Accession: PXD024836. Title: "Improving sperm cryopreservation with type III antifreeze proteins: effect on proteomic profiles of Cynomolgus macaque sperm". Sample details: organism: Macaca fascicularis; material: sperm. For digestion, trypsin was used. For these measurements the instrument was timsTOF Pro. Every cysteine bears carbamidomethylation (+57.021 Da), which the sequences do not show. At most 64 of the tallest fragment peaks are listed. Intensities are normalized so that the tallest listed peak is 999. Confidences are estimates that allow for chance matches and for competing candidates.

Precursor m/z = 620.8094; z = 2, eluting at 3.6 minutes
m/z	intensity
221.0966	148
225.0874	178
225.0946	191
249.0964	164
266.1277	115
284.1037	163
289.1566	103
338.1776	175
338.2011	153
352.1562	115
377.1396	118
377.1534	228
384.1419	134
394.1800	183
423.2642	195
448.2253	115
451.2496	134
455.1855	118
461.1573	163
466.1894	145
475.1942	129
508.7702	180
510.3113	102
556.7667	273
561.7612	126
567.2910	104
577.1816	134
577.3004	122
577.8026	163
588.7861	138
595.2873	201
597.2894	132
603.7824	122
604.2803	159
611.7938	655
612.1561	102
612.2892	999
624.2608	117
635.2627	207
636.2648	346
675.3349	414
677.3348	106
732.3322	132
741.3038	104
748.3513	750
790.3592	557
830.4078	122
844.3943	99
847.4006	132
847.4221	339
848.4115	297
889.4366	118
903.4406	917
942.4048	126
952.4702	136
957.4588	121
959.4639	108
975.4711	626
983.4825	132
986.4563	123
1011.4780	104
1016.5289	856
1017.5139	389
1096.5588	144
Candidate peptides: {"SHIIDKEENR": "confident"}
Chemical formula: C51H85N17O19
Observed mass: 1239.604 Da
Residues the ladder does not order: K6-E8, N9-R10
Labelled peaks:
225.0946 → b2
289.1566 → y2
338.1776 → b3
508.7702 → y8²⁺
577.3004 → y9²⁺
577.8026 → y9²⁺ 13C
611.7938 → precursor-H2O²⁺
612.2892 → precursor-NH3²⁺
675.3349 → y5
790.3592 → y6
903.4406 → y7
952.4702 → b8
1016.5289 → y8